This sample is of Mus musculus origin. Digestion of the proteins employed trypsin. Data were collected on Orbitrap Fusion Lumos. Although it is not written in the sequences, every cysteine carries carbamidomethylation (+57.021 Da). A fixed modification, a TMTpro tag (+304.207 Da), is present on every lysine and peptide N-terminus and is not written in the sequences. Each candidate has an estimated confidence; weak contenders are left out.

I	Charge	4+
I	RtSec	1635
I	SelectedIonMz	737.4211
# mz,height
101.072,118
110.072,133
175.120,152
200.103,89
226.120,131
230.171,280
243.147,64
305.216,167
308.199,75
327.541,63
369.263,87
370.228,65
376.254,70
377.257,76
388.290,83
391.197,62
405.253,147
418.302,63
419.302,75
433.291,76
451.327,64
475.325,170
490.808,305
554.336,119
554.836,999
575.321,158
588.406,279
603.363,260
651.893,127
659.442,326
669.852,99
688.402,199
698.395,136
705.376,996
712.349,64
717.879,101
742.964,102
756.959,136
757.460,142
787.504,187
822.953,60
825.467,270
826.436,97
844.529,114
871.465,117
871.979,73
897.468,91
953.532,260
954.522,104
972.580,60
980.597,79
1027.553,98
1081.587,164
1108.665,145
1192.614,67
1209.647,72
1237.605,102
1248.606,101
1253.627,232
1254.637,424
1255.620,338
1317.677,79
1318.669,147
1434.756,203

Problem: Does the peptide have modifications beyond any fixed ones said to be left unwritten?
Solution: Negative.

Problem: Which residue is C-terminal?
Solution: It is arginine (R).

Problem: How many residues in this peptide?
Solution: It has 20 residues.

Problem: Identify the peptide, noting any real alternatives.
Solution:
1. KQDQPPPLPQQQQHLALSER - 99%

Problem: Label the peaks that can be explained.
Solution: {"b_4++": 554.836, "b_3++": 490.808, "y_7": 825.467, "b_5++": 603.363, "y_8": 953.532, "y_12": 1434.756, "y_6": 688.402, "intact tag": 305.216, "y_9": 1081.587, "y_5": 575.321, "y_1": 175.120, "int(PPPL)": 405.253, "b_4": 1108.665, "b_8++ isotope": 757.460, "b_8++": 756.959, "imm. H": 110.072, "int(QP)": 226.120, "b_6++": 651.893, "imm. Q": 101.072, "y_15++": 871.465, "y_12++": 717.879, "b_1++": 369.263, "b_3": 980.597, "b_2++": 433.291, "int(PPL)": 308.199, "y_10": 1209.647, "y_10-NH3": 1192.614, "y_3": 391.197, "y_14++": 822.953}

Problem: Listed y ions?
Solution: y1, y3, y5, y6, y7, y8, y9, y10, y12, y14 and y15.

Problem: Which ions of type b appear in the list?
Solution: b1, b2, b3, b4, b5, b6 and b8.

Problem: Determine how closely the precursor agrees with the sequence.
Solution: By calculation the m/z is 737.4156, which means an error of +7.5 ppm.